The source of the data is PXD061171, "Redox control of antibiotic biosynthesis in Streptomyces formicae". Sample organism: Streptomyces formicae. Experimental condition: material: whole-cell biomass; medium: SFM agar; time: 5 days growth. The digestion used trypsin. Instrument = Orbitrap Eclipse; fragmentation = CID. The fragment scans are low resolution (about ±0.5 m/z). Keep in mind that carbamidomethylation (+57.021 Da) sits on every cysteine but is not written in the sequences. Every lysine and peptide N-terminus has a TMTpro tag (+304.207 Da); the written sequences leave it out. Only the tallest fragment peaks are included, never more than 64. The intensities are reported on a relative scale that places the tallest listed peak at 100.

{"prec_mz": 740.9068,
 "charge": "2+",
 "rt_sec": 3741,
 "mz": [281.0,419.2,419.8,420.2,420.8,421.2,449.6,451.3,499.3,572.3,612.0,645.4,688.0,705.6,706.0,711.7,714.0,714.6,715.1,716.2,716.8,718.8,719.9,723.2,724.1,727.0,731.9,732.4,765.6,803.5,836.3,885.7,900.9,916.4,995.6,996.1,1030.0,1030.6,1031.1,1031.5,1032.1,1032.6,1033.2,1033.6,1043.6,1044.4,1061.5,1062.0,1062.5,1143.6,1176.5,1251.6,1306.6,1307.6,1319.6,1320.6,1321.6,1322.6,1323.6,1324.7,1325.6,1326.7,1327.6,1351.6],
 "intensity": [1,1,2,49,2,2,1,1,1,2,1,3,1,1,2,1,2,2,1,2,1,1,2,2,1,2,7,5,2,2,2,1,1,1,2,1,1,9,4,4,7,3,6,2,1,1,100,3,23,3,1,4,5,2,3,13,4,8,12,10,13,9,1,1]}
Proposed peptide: DPQASLNLYR, probability 0.99
Modified residues: only the fixed ones
Explained intensity: 49%
Cleavages seen: 5 of 9
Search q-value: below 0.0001
From protein: Glutamate--tRNA ligase (gltX, A0ABY3WJG5)
Residues: 263-272
Species: Streptomyces formicae
Marked peaks:
y7: 836.3
y9: 1061.5
b1: 420.2
b3: 645.4
b7: 1030.6
b8: 1143.6
b9: 1306.6
p-H2O^2: 731.9
b9 M+1: 1307.6